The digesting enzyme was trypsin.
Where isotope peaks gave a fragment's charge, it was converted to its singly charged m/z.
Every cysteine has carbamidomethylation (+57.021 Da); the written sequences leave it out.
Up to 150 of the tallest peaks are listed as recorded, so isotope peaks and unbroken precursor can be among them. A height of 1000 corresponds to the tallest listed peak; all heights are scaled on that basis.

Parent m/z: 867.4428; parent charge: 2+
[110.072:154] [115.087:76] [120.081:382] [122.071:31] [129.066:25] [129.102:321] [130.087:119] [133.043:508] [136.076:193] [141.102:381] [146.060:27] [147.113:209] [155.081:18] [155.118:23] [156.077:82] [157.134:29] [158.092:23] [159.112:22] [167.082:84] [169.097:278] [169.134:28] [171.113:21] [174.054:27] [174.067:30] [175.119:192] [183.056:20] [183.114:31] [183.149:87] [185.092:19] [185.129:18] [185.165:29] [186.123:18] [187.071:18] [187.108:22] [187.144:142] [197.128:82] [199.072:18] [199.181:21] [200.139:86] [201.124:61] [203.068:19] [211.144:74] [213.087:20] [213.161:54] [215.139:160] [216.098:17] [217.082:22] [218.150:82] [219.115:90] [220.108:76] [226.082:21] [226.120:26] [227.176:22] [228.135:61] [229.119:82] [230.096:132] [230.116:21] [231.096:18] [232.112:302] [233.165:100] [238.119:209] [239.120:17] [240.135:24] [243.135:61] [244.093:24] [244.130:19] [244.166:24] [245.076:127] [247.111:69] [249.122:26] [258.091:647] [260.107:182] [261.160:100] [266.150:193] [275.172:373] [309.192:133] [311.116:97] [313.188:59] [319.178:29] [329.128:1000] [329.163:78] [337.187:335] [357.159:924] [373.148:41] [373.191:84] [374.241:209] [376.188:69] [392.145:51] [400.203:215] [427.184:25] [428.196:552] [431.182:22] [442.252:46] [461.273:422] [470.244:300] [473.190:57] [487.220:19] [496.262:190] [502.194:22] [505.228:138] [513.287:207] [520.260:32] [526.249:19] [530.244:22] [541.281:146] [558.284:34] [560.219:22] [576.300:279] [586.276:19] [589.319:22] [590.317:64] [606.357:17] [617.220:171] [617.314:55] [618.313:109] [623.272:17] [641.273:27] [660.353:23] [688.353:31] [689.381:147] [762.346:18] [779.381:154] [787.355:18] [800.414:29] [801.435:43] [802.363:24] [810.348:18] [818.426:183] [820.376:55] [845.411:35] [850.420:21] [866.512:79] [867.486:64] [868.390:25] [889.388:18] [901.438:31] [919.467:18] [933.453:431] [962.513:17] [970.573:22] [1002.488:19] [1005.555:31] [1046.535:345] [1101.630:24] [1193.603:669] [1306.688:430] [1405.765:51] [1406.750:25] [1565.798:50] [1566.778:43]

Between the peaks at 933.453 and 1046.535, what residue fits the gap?
A gap of 113.082 fits leucine or isoleucine (L/I), residue mass 113.084.

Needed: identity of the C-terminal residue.
Lysine [K].

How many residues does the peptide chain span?
16 residues in total.

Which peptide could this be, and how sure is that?
#1 APCVIFIDEIDSVGAK (confidence 0.99)

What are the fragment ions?
ion	m/z
b(3)	329.128
int PCV	357.159
y(11)	1193.603
int PC	258.091
b(4)	428.196
immonium C(cam)	133.043
y(9)	933.453
y(12)	1306.688
y(5)	461.273
immonium F	120.081
a(2)	141.102
y(3)	275.172
y(10)	1046.535
y(1)-H2O	129.102
int CV-CO	232.112
int PCVI	470.244
y(6)	576.300
b(2)	169.097
a(4)	400.203
y(4)	374.241
y(1)	147.113
a(5)	513.287
y(8)	818.426
int CV	260.107
int EI-CO	215.139
y(7)	689.381
b(5)	541.281
int FIDE	505.228
int PC-CO	230.096
int DE	245.076
y(1)-NH3	130.087
int IF-CO	233.165
int IF	261.160
b(3)-H2O	311.116
y(2)-H2O	200.139
int CVI	373.191
int ID	229.119
y(2)	218.150
int FID	376.188
y(2)-NH3	201.124
int VGA	228.135
int EI	243.135
int DEID	473.190
int PCVIF	617.314
int VI	213.161
y(13)	1405.765
y(14)	1565.798
b(7)	801.435
y(6)-H2O	558.284
int CVIF	520.260
b(6)	688.353
int VI-CO	185.165
y(8)-H2O	800.414
int SVG-H2O	226.120
int GA	129.066
a(6)	660.353
int SV-CO	159.112
int DE-CO	217.082
int SV	187.108
int DS	203.068
int SVG	244.130

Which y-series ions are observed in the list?
y1, y2, y3, y4, y5, y6, y7, y8, y9, y10, y11, y12, y13 and y14.

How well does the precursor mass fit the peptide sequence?
Since the calculated m/z is 867.4426, the error works out to +0.3 ppm.

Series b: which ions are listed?
b2, b3, b4, b5, b6 and b7.

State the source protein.
ATP-dependent zinc metalloprotease YME1L (LOC118279743, A0A9R0E2W7, Spodoptera frugiperda), residues 388 to 403; the same sequence is also encoded elsewhere (other genes: 2).